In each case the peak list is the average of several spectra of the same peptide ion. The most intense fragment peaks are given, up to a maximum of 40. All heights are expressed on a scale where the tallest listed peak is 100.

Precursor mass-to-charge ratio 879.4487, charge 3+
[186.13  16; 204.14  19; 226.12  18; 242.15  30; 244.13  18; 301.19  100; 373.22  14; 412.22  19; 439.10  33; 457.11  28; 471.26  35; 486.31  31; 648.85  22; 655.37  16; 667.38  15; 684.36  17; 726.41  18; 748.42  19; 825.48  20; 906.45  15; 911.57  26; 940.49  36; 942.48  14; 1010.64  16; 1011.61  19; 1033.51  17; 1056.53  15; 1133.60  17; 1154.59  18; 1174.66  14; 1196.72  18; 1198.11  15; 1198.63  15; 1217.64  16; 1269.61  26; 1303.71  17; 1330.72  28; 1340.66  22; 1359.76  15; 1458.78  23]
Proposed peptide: IQAVDRQEDKLADDVDVAIFYGR
Conf.: 90%
Modified residues: none | Formula: C115H182N32O39 | Theoretical neutral mass: 2635.3242 Da | Intensity explained: 29% | Bond coverage: 8 of 22 | Protein match: Glycine cleavage system transcriptional activator (gcvA, P0A9F6) | Species: Escherichia coli | Residues whose order the peaks leave open: I1-Q2, A3-E8, D9-L11, D14-D16, I19-R23
What each peak is: {"b2": 242.15, "b11^2+": 648.85, "y5": 655.37, "b12^2+": 684.36, "y6": 726.41, "y7": 825.48, "b16^2+": 906.45, "b8": 940.49, "y10": 1154.59, "y21^2+": 1198.11, "y11": 1269.61, "y12": 1340.66}

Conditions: The sample derives from Escherichia coli. Fragmentation | HCD.